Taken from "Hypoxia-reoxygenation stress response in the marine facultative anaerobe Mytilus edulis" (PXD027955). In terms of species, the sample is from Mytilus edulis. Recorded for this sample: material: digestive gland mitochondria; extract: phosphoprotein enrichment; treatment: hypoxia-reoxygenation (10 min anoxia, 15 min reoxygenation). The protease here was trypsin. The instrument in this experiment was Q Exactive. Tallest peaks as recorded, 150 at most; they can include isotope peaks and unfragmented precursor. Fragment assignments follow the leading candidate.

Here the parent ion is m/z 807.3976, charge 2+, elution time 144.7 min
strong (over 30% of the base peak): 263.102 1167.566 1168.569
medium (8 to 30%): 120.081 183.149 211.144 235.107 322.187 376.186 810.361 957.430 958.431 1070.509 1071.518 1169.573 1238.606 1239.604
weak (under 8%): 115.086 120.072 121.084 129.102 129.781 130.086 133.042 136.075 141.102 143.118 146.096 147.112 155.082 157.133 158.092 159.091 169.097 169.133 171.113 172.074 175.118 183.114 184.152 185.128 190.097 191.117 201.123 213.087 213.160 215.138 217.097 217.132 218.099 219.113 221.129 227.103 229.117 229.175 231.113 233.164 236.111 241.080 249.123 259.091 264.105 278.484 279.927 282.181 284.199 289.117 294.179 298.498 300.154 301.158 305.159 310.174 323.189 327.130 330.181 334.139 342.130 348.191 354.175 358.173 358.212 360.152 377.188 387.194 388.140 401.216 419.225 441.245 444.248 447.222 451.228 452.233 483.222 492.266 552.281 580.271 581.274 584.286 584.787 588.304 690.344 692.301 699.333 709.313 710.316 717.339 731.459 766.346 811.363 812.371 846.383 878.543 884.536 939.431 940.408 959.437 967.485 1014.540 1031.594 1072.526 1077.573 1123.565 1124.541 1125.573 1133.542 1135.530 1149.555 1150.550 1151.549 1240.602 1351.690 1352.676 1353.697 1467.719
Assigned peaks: 175.118: y1 +R, 322.187: y2 +F, 451.228: y3 +E, 580.271: y4 +E, 709.313: y5 +E, 810.361: y6 +T, 957.430: y7 +F, 1070.509: y8 +L, 1167.566: y9 +P, 584.286: y9²⁺, 1238.606: y10 +A, 1351.690: y11 +L, 263.102: b2 +FD, 376.186: b3 +L, 447.222: b4 +A, 158.092: y1-NH3, 305.159: y2-NH3, 940.408: y7-NH3, 1149.555: y9-H2O, 1150.550: y9-NH3, 358.173: b3-H2O, 235.107: a2, 348.191: a3, 419.225: a4, 141.102: int AP-CO, 157.133: int LA-CO, 169.097: int AP, 183.149: int PL-CO, 185.128: int LA, 201.123: int DL-CO, 211.144: int PL, 221.129: int FT-CO, 229.117: int DL, 231.113: int FT-H2O, 241.080: int EE-H2O, 249.123: int FT, 259.091: int EE, 282.181: int LAP, 300.154: int DLA, 358.212: int PLF, 588.304: int PLFTE, 717.339: int PLFTEE, 120.081: Imm-F, 121.084: Imm-F M+1, 184.152: int PL-CO M+1, 236.111: a2 M+1, 264.105: b2 M+1, 301.158: int DLA M+1, 323.189: y2 M+1, 377.188: b3 M+1, 452.233: y3 M+1, 581.274: y4 M+1, 710.316: y5 M+1, 811.363: y6 M+1, 812.371: y6 M+2, 958.431: y7 M+1, 959.437: y7 M+2, 1071.518: y8 M+1, 1072.526: y8 M+2, 1151.549: y9-NH3 M+1, 1168.569: y9 M+1, 1169.573: y9 M+2, 1239.604: y10 M+1, 1240.602: y10 M+2
Hits:
  FDLAPLFTEEEFR [very strong, 99%]
PTMs: none
Molecular formula: C76H108N16O23
Precursor error: +2.1 ppm
Cleavages seen: 11 of 12
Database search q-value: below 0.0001
Protein match: Glycylpeptide N-tetradecanoyltransferase (MEDL_43, A0A8S3PP09)
Taxon: Mytilus edulis
Precursor neutral mass: 1612.781 Da
Order not fixed by the main ion series: F1-D2